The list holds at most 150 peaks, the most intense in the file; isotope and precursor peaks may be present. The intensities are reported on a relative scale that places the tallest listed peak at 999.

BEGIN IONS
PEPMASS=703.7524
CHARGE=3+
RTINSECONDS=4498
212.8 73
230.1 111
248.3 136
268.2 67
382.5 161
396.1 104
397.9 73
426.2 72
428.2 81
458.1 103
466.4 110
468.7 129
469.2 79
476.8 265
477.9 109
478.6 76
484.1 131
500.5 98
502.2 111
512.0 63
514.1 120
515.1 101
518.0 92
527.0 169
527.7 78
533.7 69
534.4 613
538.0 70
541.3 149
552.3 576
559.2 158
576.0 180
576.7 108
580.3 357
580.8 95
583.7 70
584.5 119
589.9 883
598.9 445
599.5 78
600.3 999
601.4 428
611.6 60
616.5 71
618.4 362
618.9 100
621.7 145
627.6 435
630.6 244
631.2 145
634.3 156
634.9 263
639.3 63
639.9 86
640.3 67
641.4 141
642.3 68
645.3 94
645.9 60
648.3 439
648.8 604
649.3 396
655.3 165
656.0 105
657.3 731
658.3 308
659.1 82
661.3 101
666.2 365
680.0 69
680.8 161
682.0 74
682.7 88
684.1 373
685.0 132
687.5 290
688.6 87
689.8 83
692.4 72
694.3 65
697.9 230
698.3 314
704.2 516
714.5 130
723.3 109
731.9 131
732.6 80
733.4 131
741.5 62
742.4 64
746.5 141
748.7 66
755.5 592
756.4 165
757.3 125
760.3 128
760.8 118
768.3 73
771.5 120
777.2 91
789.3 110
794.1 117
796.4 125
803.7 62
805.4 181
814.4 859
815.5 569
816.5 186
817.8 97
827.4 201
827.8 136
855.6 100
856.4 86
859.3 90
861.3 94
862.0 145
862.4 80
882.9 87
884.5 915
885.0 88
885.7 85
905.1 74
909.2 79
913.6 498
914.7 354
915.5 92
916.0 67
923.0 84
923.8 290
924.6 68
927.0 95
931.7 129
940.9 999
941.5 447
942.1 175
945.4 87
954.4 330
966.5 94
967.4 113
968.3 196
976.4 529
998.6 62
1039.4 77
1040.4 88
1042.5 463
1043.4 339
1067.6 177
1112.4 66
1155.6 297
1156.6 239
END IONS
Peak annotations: 600.3 y5, 814.4 y7, 913.6 y8, 1042.5 y9, 1155.6 y10, 940.9 y15++, 687.5 b4, 855.6 b6, 954.4 b7, 1067.6 b8, 534.4 b8++, 598.9 b9++, 648.8 b10++, 755.5 b12++, 968.3 b16++, 601.4 y5 isotope, 688.6 b4 isotope, 815.5 y7 isotope, 914.7 y8 isotope, 1043.4 y9 isotope, 1156.6 y10 isotope
Proposed peptides: {"DLTK[+229.1629]PAVLEVITPTQVR": "99%"}
Mods: a TMT 6/10/11-plex tag on K4 | Share of listed intensity explained: 32% | Cleavages seen: 9 of 16 | Organism: Escherichia coli | Order taken from the database: D1-L2, T3-K4, P5-A6, I11-T12, P13-V16

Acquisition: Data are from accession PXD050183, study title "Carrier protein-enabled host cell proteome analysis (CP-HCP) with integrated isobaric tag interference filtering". The material is from Escherichia coli. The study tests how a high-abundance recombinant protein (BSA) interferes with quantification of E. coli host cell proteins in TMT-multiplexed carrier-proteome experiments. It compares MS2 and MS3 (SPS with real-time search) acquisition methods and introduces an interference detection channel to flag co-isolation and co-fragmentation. The sample: strain: DH5-alpha; material: cell lysate digest; medium: LB broth. The peptides result from digestion with trypsin. Instrument used: Orbitrap Fusion. Fragmentation used: CID. Expect fragment mass errors of up to 0.5 m/z.